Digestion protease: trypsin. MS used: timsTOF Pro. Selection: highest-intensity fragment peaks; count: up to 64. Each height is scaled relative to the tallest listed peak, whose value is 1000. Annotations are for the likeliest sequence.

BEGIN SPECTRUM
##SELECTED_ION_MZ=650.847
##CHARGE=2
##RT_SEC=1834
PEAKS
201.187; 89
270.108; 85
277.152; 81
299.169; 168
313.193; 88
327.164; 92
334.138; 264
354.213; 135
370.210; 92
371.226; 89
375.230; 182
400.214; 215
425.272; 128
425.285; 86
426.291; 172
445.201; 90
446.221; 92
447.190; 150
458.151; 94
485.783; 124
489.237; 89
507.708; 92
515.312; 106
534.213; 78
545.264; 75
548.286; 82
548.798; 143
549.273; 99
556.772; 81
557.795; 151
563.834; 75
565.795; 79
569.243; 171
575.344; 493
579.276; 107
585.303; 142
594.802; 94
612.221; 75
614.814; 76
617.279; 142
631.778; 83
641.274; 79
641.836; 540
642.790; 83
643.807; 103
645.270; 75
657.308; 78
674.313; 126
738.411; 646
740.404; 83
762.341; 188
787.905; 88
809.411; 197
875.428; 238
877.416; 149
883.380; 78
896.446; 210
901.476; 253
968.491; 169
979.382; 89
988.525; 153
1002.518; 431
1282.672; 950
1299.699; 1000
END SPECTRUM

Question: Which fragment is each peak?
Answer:
375.230 → y3
575.344 → y5
738.411 → y6
901.476 → y7
1002.518 → y8
565.795 → y9(2+)
299.169 → b3
400.214 → b4
585.303 → y10-18(2+)
545.264 → b5-18
641.836 → prec-18(2+)

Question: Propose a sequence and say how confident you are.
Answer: LGQTYYTVSIR - 99%

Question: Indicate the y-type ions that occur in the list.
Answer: y3, y5, y6, y7, y8 and y9.

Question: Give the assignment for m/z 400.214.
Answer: The ion at m/z 400.214 is b4, corresponding to the first 4 residues (LGQT), charge 1+.

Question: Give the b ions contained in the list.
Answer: b3 and b4.